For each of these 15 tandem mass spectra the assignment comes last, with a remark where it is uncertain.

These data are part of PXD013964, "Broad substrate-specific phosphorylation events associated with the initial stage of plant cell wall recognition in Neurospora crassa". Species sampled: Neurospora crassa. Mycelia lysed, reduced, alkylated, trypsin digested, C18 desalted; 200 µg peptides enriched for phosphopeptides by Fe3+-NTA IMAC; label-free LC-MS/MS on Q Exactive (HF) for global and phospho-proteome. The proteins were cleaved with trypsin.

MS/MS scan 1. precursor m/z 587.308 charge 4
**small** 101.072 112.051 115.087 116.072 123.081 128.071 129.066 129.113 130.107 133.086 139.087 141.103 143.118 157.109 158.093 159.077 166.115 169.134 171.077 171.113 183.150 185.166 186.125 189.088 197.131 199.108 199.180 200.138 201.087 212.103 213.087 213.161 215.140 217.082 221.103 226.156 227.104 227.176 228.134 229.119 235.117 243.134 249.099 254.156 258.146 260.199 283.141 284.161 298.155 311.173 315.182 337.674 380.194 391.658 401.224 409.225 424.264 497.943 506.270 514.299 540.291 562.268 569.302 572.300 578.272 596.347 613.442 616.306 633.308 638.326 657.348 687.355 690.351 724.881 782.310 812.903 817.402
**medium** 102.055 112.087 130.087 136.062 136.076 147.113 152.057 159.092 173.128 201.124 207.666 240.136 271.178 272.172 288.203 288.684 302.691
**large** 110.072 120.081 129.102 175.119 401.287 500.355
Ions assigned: y1 175.119, y2 288.203, y3 401.287, y4 500.355, y5 613.442, b2 315.182, b2 2+ 158.093, y1-H2O 157.109, y2-NH3 271.178, b2-NH3 298.155, b9-H2O 2+ 578.272, b15-H3PO4 2+ 817.402, imm(E) 102.055, imm(H) 110.072, imm(R-NH3) 112.087, imm(R) 129.113, imm(W) 159.092
Top candidate: KWSEIS(+79.97)PHKVTDAGDLVILR isolated at M+2 (0.60); KWSEISPHKVT(+79.97)DAGDLVILR isolated at M+2 (0.10); KWS(+79.97)EISPHKVTDAGDLVILR isolated at M+2 (0.10); none of these (0.20)

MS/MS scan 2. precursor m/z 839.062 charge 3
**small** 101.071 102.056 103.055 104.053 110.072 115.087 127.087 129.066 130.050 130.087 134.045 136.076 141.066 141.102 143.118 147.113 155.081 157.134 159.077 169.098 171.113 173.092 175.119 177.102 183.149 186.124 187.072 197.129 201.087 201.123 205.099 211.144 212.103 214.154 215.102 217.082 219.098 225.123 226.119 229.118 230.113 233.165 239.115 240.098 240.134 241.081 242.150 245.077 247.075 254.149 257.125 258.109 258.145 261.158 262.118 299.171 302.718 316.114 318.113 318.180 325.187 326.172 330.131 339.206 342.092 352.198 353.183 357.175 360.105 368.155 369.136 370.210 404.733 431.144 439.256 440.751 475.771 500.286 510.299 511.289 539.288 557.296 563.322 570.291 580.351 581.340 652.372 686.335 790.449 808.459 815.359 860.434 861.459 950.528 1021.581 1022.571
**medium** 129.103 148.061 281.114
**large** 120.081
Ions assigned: y1 148.061, y2 219.098, b2 242.150, b3 299.171, b4 370.210, b6 580.351, b8 808.459, b10 950.528, b11 1021.581, y1-H2O 130.050, y2-H2O 201.087, y3-H2O 316.114, b2-NH3 225.123, b4-H2O 352.198, b4-NH3 353.183, b6-NH3 563.322, b8-H2O 790.449, a1 101.071, a2 214.154, int. GAP 226.119, int. DAA 258.109, int. DAM 318.113, int. LGAP 339.206, int. DED-H2O 342.092, int. QEV 357.175, int. DED 360.105, int. DEDA 431.144, int. PLLD 439.256, imm(E) 102.056, imm(M) 104.053
Top candidate: QLGAPLLDAAALQQEVDEDAMDAE isolated at M+2 (0.80); none of these (0.20)

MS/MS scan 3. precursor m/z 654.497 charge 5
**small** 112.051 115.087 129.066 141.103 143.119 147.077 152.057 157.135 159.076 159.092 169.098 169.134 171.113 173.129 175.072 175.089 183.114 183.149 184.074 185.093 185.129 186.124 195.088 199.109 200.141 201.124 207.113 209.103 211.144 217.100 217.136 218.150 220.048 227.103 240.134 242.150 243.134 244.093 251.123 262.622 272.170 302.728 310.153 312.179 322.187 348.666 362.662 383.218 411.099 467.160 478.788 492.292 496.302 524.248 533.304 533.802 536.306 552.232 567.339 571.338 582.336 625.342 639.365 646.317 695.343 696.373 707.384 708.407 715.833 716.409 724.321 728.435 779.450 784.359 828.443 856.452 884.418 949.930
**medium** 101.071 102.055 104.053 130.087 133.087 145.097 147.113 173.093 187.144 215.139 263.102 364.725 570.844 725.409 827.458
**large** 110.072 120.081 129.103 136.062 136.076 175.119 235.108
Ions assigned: y1 147.113, y2 218.150, y7 728.435, y7 2+ 364.725, b2 173.093, b3 310.153, b7 724.321, b7 2+ 362.662, y1-H2O 129.103, y1-NH3 130.087, y2-H2O 200.141, y2-NH3 201.124, a2 145.097, int. AVA 242.150, int. DAG 244.093, imm(H) 110.072, imm(Y) 136.076
Top candidate: TAHGYGHY(+79.97)TDADAGGPRGSTDSLGDSRPAVAK isolated at M+1 (0.20); TAHGYGHYT(+79.97)DADAGGPRGSTDSLGDSRPAVAK isolated at M+1 (0.10); TAHGYGHYTDADAGGPRGS(+79.97)TDSLGDSRPAVAK isolated at M+1 (0.10); TAHGYGHYTDADAGGPRGST(+79.97)DSLGDSRPAVAK isolated at M+1 (0.05); none of these (0.55)

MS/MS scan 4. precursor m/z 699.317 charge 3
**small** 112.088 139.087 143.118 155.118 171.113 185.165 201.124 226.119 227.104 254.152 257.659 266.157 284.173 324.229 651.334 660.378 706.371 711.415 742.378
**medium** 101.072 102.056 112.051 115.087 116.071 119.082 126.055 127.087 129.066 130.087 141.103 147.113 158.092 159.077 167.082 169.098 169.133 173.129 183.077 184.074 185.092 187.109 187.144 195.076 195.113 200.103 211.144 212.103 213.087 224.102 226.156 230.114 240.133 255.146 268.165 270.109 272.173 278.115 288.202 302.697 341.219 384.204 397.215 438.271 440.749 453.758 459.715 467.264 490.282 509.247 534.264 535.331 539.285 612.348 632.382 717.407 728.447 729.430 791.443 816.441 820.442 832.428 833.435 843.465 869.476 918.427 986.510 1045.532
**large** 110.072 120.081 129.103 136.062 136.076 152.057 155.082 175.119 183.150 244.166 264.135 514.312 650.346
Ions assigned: y1 147.113, y2 284.173, y6 612.348, y7 711.415, b2 230.114, y1-H2O 129.103, y1-NH3 130.087, b2-H2O 212.103, b2-NH3 213.087, imm(Q) 101.072, imm(H) 110.072
Top candidate: TQIKDSDS(+79.97)DPDTVASGLHK isolated at M+2 (0.30); TQIKDS(+79.97)DSDPDTVASGLHK isolated at M+2 (0.25); TQIKDSDSDPDT(+79.97)VASGLHK isolated at M+2 (0.15); none of these (0.30)

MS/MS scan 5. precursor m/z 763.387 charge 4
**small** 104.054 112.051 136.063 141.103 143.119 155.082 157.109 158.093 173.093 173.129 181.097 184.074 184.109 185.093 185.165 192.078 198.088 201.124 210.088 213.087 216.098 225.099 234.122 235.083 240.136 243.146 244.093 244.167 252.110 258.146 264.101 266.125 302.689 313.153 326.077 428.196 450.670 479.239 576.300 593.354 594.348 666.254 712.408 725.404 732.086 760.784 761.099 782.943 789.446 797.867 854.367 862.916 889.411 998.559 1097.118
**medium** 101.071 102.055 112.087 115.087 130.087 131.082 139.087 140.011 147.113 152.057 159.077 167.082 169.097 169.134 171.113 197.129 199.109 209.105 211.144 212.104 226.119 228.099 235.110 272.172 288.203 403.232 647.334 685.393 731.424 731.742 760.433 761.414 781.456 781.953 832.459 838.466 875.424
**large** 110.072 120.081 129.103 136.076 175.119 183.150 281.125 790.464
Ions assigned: y1 175.119, y4 593.354, y11 2+ 685.393, y13 2+ 790.464, y17 2+ 998.559, y19 3+ 731.424, y20 3+ 760.433, y21 3+ 789.446, y22 3+ 838.466, b2 159.077, b3 326.077, b17 2+ 889.411, y1-H2O 157.109, y1-NH3 158.093, y13-H2O 2+ 781.456, y13-NH3 2+ 781.953, b3-H3PO4 228.099, a2 131.082, imm(R-NH3) 112.087, imm(F) 120.081, imm(Y) 136.076
Top candidate: SAS(+79.97)PNFSSPVSSNKPLPLPRPTDVYRR isolated at M+1 (0.60); SASPNFSS(+79.97)PVSSNKPLPLPRPTDVYRR isolated at M+1 (0.15); none of these (0.25)

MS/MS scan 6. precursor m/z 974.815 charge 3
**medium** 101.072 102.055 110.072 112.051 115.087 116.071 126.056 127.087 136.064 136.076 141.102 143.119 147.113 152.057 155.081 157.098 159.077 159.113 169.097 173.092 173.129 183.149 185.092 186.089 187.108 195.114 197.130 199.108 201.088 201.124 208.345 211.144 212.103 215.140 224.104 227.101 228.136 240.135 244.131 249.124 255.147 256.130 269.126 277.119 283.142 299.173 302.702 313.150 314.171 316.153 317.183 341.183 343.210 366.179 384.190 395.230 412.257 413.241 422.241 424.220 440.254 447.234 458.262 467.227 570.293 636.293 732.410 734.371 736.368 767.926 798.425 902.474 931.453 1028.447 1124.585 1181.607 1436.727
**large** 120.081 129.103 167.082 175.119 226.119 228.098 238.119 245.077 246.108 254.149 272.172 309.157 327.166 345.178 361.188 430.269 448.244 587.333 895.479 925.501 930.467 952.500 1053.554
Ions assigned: y1 175.119, y2 272.172, y3 343.210, y5 587.333, y7 798.425, y8 895.479, y8 2+ 448.244, y9 952.500, y10 1053.554, y11 1124.585, y12 1181.607, y15 1436.727, b2 159.077, b3 246.108, b4 345.178, b5 458.262, y2-NH3 255.147, b3-H2O 228.098, b4-H2O 327.166, b5-H2O 440.254, a4 317.183, a5 430.269, int. GSV-H2O 226.119, int. PSA-H2O 238.119, int. GSV 244.131, int. PSA 256.130, int. PPN 309.157, int. PSAG 313.150, int. GPPN 366.179, int. PSAGA 384.190, int. PSASNL 570.293, imm(F) 120.081
Top candidate: TGSVLPPPS(+79.97)PSASNLPSAGATGPPNPFAPR isolated at M+1 (0.60); TGSVLPPPSPSAS(+79.97)NLPSAGATGPPNPFAPR isolated at M+1 (0.20); TGSVLPPPSPS(+79.97)ASNLPSAGATGPPNPFAPR isolated at M+1 (0.10); TGSVLPPPSPSASNLPS(+79.97)AGATGPPNPFAPR isolated at M+1 (0.05)

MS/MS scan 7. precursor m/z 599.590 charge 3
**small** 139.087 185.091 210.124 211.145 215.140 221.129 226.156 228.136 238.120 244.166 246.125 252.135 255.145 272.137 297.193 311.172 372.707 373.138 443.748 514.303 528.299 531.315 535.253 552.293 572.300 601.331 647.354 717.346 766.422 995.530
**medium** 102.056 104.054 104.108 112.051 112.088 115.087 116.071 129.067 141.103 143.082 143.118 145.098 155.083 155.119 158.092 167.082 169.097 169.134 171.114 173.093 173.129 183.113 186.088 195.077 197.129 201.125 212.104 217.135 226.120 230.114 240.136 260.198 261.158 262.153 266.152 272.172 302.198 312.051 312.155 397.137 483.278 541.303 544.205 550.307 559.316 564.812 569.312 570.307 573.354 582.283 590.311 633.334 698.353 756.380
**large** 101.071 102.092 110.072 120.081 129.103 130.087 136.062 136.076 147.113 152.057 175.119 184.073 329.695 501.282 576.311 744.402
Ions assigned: y1 175.119, y5 576.311, y6 647.354, y7 744.402, y7 2+ 372.707, y1-NH3 158.092, y2-NH3 272.137, imm(Q) 101.071, imm(E) 102.056, imm(R-NH3) 112.088, imm(F) 120.081, imm(Y) 136.076
Top candidate: TSDEFY(+79.97)TQPASSLNR isolated at M+1 (0.25); TS(+79.97)DEFYTQPASSLNR isolated at M+1 (0.15); TSDEFYT(+79.97)QPASSLNR isolated at M+1 (0.15); none of these (0.45)

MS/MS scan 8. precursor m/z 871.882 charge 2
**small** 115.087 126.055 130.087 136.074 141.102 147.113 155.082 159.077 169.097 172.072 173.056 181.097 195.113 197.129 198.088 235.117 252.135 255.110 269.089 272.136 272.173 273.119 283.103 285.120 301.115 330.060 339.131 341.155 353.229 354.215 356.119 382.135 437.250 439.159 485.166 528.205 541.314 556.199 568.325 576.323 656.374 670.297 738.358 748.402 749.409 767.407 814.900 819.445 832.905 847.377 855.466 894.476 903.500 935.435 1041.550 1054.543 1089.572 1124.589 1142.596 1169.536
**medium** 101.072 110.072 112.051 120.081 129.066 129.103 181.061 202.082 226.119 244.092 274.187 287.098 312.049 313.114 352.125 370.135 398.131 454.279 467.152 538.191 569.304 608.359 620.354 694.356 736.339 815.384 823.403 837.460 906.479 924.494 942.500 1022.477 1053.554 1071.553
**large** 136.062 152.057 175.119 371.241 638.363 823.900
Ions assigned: y1 175.119, y2 274.187, y3 371.241, y6 736.339, y8 935.435, y10 1169.536, b2 129.066, b3 244.092, b4 301.115, y3-H2O 353.229, y3-NH3 354.215, y4-H3PO4 454.279, y5-H3PO4 541.314, y6-H3PO4 638.363, y7-NH3 847.377, y8-H3PO4 837.460, y9-H3PO4 924.494, y10-H3PO4 1071.553, y11-H3PO4 1142.596, b4-H2O 283.103, b5-NH3 398.131, b6-NH3 485.166, b7-NH3 556.199, a2 101.072, a4 273.119, int. DGN 287.098, imm(F) 120.081
Top candidate: GADGNSAFSAQPST(+79.97)PVR isolated at M+1 (0.90); GADGNSAFSAQPS(+79.97)TPVR isolated at M+1 (0.05)
Chemical formula: C69H109N22O29P; Theoretical neutral mass: 1740.7468 Da; Explained intensity: 38%; Order not fixed by the main ion series: G1-A2, N5-A7, F8-S9, A10-Q11, P12-T14

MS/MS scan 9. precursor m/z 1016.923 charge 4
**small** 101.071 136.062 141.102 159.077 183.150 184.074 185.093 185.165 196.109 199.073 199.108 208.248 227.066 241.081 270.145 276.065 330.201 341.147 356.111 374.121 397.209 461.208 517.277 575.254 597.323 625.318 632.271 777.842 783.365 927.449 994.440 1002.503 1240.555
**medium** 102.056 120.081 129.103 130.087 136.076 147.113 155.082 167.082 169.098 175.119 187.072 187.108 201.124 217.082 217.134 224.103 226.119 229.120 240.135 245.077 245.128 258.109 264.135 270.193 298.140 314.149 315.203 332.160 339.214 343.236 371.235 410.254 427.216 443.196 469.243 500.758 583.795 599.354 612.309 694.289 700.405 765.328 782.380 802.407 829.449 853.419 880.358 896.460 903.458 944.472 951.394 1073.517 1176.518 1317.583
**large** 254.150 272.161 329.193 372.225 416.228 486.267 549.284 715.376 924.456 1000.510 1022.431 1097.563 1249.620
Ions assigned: y1 147.113, y3 315.203, y4 372.225, y5 486.267, y6 599.354, y7 700.405, y8 829.449, y9 944.472, y10 1073.517, y12 1317.583, b2 270.193, b6 694.289, b7 765.328, b8 880.358, b9 951.394, b10 1022.431, y1-H2O 129.103, y1-NH3 130.087, y2-NH3 201.124, y5-NH3 469.243, y9-NH3 927.449, b3-H3PO4 339.214, b4-H3PO4 410.254, b8-H3PO4 782.380, b9-H3PO4 853.419, b9-H3PO4 2+ 427.216, b10-H3PO4 924.456, a10 994.440, int. GPA 226.119, int. AAP 240.135, int. AGE 258.109, int. PAGD 341.147, int. EDE-H2O 356.111, int. EDE 374.121, imm(E) 102.056, imm(F) 120.081
Top candidate: RLS(+79.97)AGEADAAPFS(+79.97)ENGPAGDDLSDLEDEEDETLNGPAK isolated at M+2 (0.45); RLS(+79.97)AGEADAAPFSENGPAGDDLS(+79.97)DLEDEEDETLNGPAK isolated at M+2 (0.30); RLS(+79.97)AGEADAAPFS(+79.97)EN(+0.98)GPAGDDLSDLEDEEDETLNGPAK isolated at M+1 (0.15)

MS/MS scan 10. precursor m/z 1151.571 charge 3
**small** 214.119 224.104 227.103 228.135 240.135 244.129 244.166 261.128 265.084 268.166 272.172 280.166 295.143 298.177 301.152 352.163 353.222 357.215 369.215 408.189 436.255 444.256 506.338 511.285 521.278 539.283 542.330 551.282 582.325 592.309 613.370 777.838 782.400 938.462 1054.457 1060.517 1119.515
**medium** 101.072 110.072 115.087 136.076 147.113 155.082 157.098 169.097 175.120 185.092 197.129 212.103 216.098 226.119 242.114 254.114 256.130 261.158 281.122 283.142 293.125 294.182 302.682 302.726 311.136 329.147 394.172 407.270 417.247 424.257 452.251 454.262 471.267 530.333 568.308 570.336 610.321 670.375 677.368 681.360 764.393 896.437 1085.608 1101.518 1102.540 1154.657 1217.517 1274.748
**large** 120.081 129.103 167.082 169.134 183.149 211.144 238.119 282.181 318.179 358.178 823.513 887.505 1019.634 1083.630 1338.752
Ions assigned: y1 147.113, y2 261.158, y3 318.179, y4 417.247, y5 530.333, y6 677.368, y8 887.505, y8 2+ 444.256, y10 1083.630, y11 1154.657, y13 1338.752, b3 357.215, b10 1054.457, b11 1217.517, y1-H2O 129.103, y2-NH3 244.129, y3-NH3 301.152, y6-CH4SO 613.370, y8-CH4SO 823.513, y10-CH4SO 1019.634, y13-CH4SO 1274.748, b2-NH3 211.144, int. PGS-H2O 224.104, int. PSA-H2O 238.119, int. PGS 242.114, int. PSA 256.130, int. APV 268.166, int. SPL-H2O 280.166, int. PLA 282.181, int. PVP 294.182, int. SPL 298.177, int. PGSS 329.147, int. PLAA 353.222, int. SPLA 369.215, int. PVPI 407.270, int. PSAPV 452.251, int. PIM(+15.99)L 471.267, int. PGSSPL 539.283, int. PLAATN 568.308, int. PIM(+15.99)LV 570.336, imm(Y) 136.076
Top candidate: VKESTSS(+79.97)PSAYPGSSPLAATNPSAPVPIM(+15.99)LVGNK isolated at M+2 (0.40); VKES(+79.97)TSSPSAYPGSSPLAATNPSAPVPIM(+15.99)LVGNK isolated at M+2 (0.20); VKESTS(+79.97)SPSAYPGSSPLAATNPSAPVPIM(+15.99)LVGNK isolated at M+2 (0.15); VKEST(+79.97)SSPSAYPGSSPLAATNPSAPVPIM(+15.99)LVGNK isolated at M+2 (0.05); none of these (0.20)

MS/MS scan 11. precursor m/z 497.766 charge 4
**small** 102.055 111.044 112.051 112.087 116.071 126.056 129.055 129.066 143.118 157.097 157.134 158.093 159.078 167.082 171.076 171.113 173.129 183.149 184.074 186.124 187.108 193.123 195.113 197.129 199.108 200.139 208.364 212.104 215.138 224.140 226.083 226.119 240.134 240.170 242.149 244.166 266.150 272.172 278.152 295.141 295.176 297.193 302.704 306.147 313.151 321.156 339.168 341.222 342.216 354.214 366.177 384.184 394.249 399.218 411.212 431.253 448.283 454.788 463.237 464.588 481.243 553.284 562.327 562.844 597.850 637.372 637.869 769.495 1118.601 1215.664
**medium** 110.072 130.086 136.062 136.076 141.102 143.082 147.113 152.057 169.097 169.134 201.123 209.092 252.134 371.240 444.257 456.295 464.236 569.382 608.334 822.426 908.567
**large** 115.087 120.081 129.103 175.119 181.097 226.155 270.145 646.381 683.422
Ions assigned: y1 175.119, y3 371.240, y3 2+ 186.124, y6 683.422, y6 2+ 342.216, y8 908.567, y8 2+ 454.788, y10 2+ 562.327, y11 2+ 597.850, y12 2+ 646.381, y12 3+ 431.253, b2 143.082, y1-NH3 158.093, y3-NH3 354.214, y12-H2O 2+ 637.372, y12-NH3 2+ 637.869, b3-H2O 212.104, b4-H2O 313.151, a2 115.087, int. PAT-H2O 252.134, int. PAT 270.145, int. PATNP 481.243, imm(R-NH3) 112.087
Top candidate: AASTVS(+79.97)VPATNPKPSKPVR isolated at M+1 (0.40); AAS(+79.97)TVSVPATNPKPSKPVR isolated at M+1 (0.35); AAST(+79.97)VSVPATNPKPSKPVR isolated at M+1 (0.15)

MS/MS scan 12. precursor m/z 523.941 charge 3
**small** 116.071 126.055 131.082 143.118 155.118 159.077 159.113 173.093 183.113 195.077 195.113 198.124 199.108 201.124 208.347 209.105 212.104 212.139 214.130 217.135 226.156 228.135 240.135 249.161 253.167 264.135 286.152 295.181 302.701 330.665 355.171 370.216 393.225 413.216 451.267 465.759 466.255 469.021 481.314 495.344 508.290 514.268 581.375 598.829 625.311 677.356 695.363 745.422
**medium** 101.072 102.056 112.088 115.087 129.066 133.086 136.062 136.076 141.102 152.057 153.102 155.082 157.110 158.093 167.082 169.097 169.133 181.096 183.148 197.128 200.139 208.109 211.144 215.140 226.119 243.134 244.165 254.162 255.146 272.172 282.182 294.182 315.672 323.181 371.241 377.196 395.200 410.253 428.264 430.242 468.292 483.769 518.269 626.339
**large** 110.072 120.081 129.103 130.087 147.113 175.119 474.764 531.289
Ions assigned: y1 175.119, y4 430.242, y5 531.289, y7 745.422, b2 200.139, y1-H2O 157.110, y1-NH3 158.093, y4-NH3 413.216, y5-NH3 514.268, b2-NH3 183.113, b5-H2O 2+ 228.135, imm(R-NH3) 112.088
Top candidate: KATATS(+79.97)IATITGPTR isolated at M+1 (0.30); KATAT(+79.97)SIATITGPTR isolated at M+1 (0.30); KAT(+79.97)ATSIATITGPTR isolated at M+1 (0.20); none of these (0.20)

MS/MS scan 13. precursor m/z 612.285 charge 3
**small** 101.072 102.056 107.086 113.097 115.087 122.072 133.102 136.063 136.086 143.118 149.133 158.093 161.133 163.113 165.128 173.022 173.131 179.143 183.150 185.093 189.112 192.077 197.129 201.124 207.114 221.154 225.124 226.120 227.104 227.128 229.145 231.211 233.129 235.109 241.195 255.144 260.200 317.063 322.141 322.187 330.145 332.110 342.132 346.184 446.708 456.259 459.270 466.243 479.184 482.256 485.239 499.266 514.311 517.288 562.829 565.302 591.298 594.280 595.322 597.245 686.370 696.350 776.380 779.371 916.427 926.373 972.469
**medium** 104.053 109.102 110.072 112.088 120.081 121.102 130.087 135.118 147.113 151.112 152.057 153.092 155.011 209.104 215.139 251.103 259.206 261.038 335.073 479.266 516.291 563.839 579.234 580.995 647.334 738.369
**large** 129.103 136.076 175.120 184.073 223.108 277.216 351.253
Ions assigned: y1 175.120, y3 346.184, y4 459.270, y5 516.291, y6 647.334, y7 776.380, b5 597.245, y1-NH3 158.093, b4-NH3 2+ 207.114, b5-H3PO4 499.266, b5-H2O 579.234, b8-H2O 926.373, imm(E) 102.056, imm(M) 104.053, imm(R-NH3) 112.088, imm(Y) 136.076
Top candidate: RSSVS(+79.97)PYSLEMGLGNR isolated at M+2 (0.30); RSS(+79.97)VSPYSLEMGLGNR isolated at M+2 (0.20); RSSVSPY(+79.97)SLEMGLGNR isolated at M+2 (0.15); RS(+79.97)SVSPYSLEMGLGNR isolated at M+2 (0.15); none of these (0.20)

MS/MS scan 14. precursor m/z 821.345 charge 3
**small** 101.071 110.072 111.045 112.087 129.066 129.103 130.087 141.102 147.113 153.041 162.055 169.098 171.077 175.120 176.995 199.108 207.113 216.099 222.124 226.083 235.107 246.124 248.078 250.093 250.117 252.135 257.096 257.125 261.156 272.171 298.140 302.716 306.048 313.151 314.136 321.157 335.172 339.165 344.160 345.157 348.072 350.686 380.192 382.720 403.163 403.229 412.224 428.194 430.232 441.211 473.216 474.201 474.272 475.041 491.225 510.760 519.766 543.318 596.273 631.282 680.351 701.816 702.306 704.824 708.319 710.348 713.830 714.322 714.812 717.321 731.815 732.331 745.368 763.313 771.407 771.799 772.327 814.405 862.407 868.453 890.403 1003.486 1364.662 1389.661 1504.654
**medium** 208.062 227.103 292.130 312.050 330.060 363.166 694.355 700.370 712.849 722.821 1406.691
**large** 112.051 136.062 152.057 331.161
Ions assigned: y1 147.113, y3 261.156, y5 403.229, y6 474.272, y8 700.370, y8 2+ 350.686, y9 771.407, y10 868.453, b4 430.232, b8 890.403, y1-H2O 129.103, y1-NH3 130.087, y12-H3PO4 2+ 519.766, b4-H2O 412.224, a8 862.407
Top candidate: KAETPS(+79.97)PVST(+79.97)PAST(+79.97)PAPEAAAGGK (0.35); KAETPS(+79.97)PVST(+79.97)PAS(+79.97)TPAPEAAAGGK (0.10); KAETPS(+79.97)PVS(+79.97)TPAST(+79.97)PAPEAAAGGK (0.10); none of these (0.45)

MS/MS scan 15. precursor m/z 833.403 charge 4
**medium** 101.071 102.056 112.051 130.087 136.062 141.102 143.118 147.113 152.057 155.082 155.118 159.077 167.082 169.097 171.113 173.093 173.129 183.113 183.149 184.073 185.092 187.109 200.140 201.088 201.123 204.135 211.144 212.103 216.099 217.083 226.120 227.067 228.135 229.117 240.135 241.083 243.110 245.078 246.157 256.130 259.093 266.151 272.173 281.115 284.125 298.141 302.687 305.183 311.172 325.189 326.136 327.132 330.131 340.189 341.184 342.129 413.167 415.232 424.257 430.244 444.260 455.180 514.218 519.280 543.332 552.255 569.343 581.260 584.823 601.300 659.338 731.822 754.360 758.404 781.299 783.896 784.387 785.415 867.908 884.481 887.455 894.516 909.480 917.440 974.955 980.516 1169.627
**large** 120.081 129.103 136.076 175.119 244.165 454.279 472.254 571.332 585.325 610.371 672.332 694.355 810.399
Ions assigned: y1 175.119, y2 246.157, y4 472.254, y5 601.300, y6 672.332, y7 785.415, y8 884.481, b2 245.078, b3 342.129, b2-H2O 227.067, a2 217.083, imm(E) 102.056
Top candidate: DEPIEEGIDPNVTVASAVS(+79.97)PATTAVIAEPEAR isolated at M+2 (0.40); DEPIEEGIDPNVT(+79.97)VASAVSPATTAVIAEPEAR isolated at M+2 (0.15); DEPIEEGIDPNVTVAS(+79.97)AVSPATTAVIAEPEAR isolated at M+2 (0.15); DEPIEEGIDPNVTVASAVSPATT(+79.97)AVIAEPEAR isolated at M+2 (0.10); none of these (0.20)